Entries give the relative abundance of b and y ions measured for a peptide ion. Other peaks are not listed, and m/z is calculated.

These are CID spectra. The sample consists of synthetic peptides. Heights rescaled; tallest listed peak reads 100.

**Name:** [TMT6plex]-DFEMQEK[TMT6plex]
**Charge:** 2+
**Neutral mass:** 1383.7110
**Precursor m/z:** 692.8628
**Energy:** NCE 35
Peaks
1040.53 ... 73.0 = y6
1009.45 ... 60.0 = b6
893.46 ... 39.0 = y5
880.41 ... 42.0 = b5
764.42 ... 95.0 = y4
752.35 ... 39.0 = b4
633.38 ... 40.0 = y3
621.31 ... 100.0 = b3
505.32 ... 37.0 = y2
492.27 ... 27.0 = b2
376.28 ... 68.0 = y1
345.20 ... 67.0 = b1
//

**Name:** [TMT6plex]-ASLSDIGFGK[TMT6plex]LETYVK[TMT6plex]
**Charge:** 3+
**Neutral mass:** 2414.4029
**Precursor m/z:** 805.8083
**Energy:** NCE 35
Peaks
1599.95 ... 3.0 = y10
1434.84 ... 1.0 = b10
1395.86 ... 3.0 = y8
1338.84 ... 2.0 = y7
1077.58 ... 5.0 = b9
1058.11 ... 40.0 = y15++
1020.56 ... 45.0 = b8
1014.59 ... 15.0 = y14++
981.58 ... 23.0 = y6
971.04 ... 15.0 = b14++
958.05 ... 25.0 = y13++
914.53 ... 9.0 = y12++
889.51 ... 11.0 = b13++
873.49 ... 12.0 = b7
868.50 ... 25.0 = y5
857.02 ... 97.0 = y11++
838.98 ... 31.0 = b12++
816.47 ... 13.0 = b6
774.46 ... 13.0 = b11++
771.97 ... 10.0 = y9++
739.46 ... 29.0 = y4
717.92 ... 28.0 = b10++
703.38 ... 100.0 = b5
698.43 ... 12.0 = y8++
669.92 ... 9.0 = y7++
638.41 ... 14.0 = y3
588.36 ... 8.0 = b4
501.32 ... 9.0 = b3
475.34 ... 13.0 = y2
388.24 ... 10.0 = b2
376.28 ... 24.0 = y1
370.23 ... 1.0 = y4++
301.21 ... 7.0 = b1
//

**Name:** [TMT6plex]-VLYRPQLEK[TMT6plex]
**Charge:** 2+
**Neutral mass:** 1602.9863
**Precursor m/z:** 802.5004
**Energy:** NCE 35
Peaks
1275.76 ... 31.0 = y8
1228.73 ... 63.0 = b8
1162.68 ... 18.0 = y7
1099.68 ... 11.0 = b7
999.61 ... 10.0 = y6
986.60 ... 8.0 = b6
843.51 ... 100.0 = y5
761.49 ... 47.0 = b4
746.46 ... 5.0 = y4
638.38 ... 9.0 = y8++
618.40 ... 13.0 = y3
614.87 ... 37.0 = b8++
605.39 ... 17.0 = b3
581.84 ... 6.0 = y7++
550.34 ... 2.0 = b7++
505.32 ... 14.0 = y2
500.31 ... 4.0 = y6++
493.80 ... 2.0 = b6++
442.32 ... 26.0 = b2
422.26 ... 1.0 = y5++
376.28 ... 47.0 = y1
329.24 ... 23.0 = b1
//

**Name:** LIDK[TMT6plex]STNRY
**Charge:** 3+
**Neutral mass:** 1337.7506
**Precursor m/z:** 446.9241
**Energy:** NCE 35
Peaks
640.30 ... 18.0 = y5
613.34 ... 11.0 = y8++
579.35 ... 24.0 = b8++
556.80 ... 100.0 = y7++
553.27 ... 9.0 = y4
501.30 ... 2.0 = b7++
499.29 ... 9.0 = y6++
452.23 ... 4.0 = y3
393.75 ... 3.0 = b5++
350.23 ... 34.0 = b4++
342.20 ... 5.0 = b3
227.18 ... 14.0 = b2
182.08 ... 4.0 = y1
//

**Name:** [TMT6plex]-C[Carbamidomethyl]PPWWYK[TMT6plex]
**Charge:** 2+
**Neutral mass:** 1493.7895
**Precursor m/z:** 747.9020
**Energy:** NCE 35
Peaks
1119.53 ... 6.0 = b6
1105.60 ... 97.0 = y6
1008.55 ... 15.0 = y5
956.47 ... 8.0 = b5
911.50 ... 11.0 = y4
770.39 ... 7.0 = b4
725.42 ... 25.0 = y3
553.31 ... 100.0 = y6++
539.34 ... 28.0 = y2
504.78 ... 4.0 = y5++
487.25 ... 3.0 = b2
390.20 ... 49.0 = b1
376.28 ... 12.0 = y1
//

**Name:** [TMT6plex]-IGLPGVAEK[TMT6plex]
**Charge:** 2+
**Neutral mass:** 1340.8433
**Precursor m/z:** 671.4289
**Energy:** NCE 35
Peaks
999.60 ... 23.0 = y8
966.58 ... 10.0 = b8
942.58 ... 4.0 = y7
837.54 ... 3.0 = b7
829.50 ... 100.0 = y6
766.50 ... 8.0 = b6
732.45 ... 4.0 = y5
675.42 ... 1.0 = y4
610.41 ... 2.0 = b4
576.36 ... 12.0 = y3
513.36 ... 63.0 = b3
505.32 ... 6.0 = y2
415.25 ... 2.0 = y6++
400.28 ... 24.0 = b2
376.28 ... 11.0 = y1
343.25 ... 10.0 = b1
//

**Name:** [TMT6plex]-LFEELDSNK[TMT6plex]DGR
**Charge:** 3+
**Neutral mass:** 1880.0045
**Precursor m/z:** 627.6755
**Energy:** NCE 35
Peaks
976.52 ... 36.0 = b6
905.50 ... 1.0 = y6
861.49 ... 12.0 = b5
853.95 ... 10.0 = b11++
825.44 ... 100.0 = b10++
818.47 ... 1.0 = y5
769.89 ... 8.0 = y11++
767.93 ... 8.0 = b9++
748.41 ... 17.0 = b4
696.35 ... 4.0 = y10++
619.37 ... 7.0 = b3
567.31 ... 22.0 = y8++
510.77 ... 2.0 = y7++
490.32 ... 3.0 = b2
453.25 ... 91.0 = y6++
409.74 ... 1.0 = y5++
347.17 ... 1.0 = y3
343.25 ... 4.0 = b1
232.14 ... 33.0 = y2
//

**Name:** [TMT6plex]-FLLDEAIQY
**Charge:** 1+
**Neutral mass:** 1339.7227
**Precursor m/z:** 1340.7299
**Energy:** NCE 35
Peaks
1159.66 ... 79.0 = b8
1031.60 ... 100.0 = b7
918.51 ... 93.0 = b6
847.48 ... 51.0 = b5
718.43 ... 67.0 = b4
603.41 ... 12.0 = b3
490.32 ... 8.0 = b2
377.24 ... 2.0 = b1
//

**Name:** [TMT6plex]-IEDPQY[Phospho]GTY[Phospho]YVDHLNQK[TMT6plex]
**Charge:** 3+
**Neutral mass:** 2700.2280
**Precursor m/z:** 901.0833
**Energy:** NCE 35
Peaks
1833.72 ... 1.0 = b12
1646.78 ... 2.0 = y11
1488.71 ... 1.0 = y9
1245.68 ... 2.0 = y8
1180.00 ... 1.0 = y16++
1163.49 ... 2.0 = b16++
1115.48 ... 6.0 = y15++
1112.49 ... 3.0 = b7
1099.46 ... 7.0 = b15++
1082.62 ... 4.0 = y7
1057.96 ... 23.0 = y14++
1055.46 ... 6.0 = b6
1042.44 ... 6.0 = b14++
1009.44 ... 28.0 = y13++
985.89 ... 12.0 = b13++
983.55 ... 9.0 = y6
945.41 ... 8.0 = y12++
868.52 ... 100.0 = y5
823.89 ... 5.0 = y11++
812.44 ... 12.0 = b5
795.38 ... 2.0 = y10++
744.86 ... 3.0 = y9++
731.46 ... 11.0 = y4
684.38 ... 1.0 = b4
623.34 ... 5.0 = y8++
618.38 ... 15.0 = y3
587.32 ... 65.0 = b3
504.33 ... 2.0 = y2
492.28 ... 3.0 = y6++
472.30 ... 7.0 = b2
434.76 ... 7.0 = y5++
376.28 ... 11.0 = y1
343.25 ... 8.0 = b1
//

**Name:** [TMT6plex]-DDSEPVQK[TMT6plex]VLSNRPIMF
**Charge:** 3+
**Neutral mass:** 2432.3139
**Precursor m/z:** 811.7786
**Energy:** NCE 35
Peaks
1433.85 ... 3.0 = y10
1076.59 ... 20.0 = y9
1045.07 ... 34.0 = y16++
1000.48 ... 10.0 = b7
987.56 ... 87.0 = y15++
977.52 ... 31.0 = y8
964.04 ... 2.0 = b13++
944.04 ... 9.0 = y14++
885.99 ... 66.0 = b12++
879.52 ... 100.0 = y13++
872.42 ... 15.0 = b6
864.44 ... 26.0 = y7
830.99 ... 1.0 = y12++
828.96 ... 11.0 = b11++
785.45 ... 32.0 = b10++
781.46 ... 29.0 = y11++
777.41 ... 16.0 = y6
773.35 ... 15.0 = b5
728.91 ... 48.0 = b9++
717.43 ... 16.0 = y10++
679.37 ... 54.0 = b8++
676.30 ... 55.0 = b4
663.36 ... 23.0 = y5
547.26 ... 8.0 = b3
460.22 ... 41.0 = b2
345.20 ... 15.0 = b1
//

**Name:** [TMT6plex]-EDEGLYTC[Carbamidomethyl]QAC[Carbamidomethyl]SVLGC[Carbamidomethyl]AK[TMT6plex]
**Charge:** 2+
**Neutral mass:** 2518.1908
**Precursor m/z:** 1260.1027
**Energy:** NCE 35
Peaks
1916.92 ... 39.3 = y15
1912.86 ... 11.2 = b15
1859.90 ... 7.9 = y14
1855.84 ... 48.3 = b14
1746.82 ... 62.9 = y13
1742.76 ... 33.7 = b13
1643.69 ... 24.7 = b12
1583.75 ... 92.1 = y12
1556.66 ... 25.9 = b11
1482.71 ... 52.8 = y11
1396.63 ... 52.8 = b10
1325.59 ... 40.5 = b9
1322.68 ... 21.4 = y10
1197.53 ... 36.0 = b8
1194.62 ... 86.5 = y9
1123.58 ... 91.0 = y8
1081.00 ... 3.4 = y17++
1037.50 ... 31.5 = b7
963.55 ... 62.9 = y7
936.45 ... 84.3 = b6
930.45 ... 2.2 = y14++
876.52 ... 28.1 = y6
873.91 ... 3.4 = y13++
777.45 ... 98.9 = y5
773.39 ... 71.9 = b5
664.36 ... 100.0 = y4
661.84 ... 7.9 = y10++
660.30 ... 39.3 = b4
607.34 ... 25.9 = y3
603.28 ... 44.9 = b3
474.24 ... 83.2 = b2
447.31 ... 25.9 = y2
376.28 ... 18.0 = y1
359.21 ... 7.9 = b1
//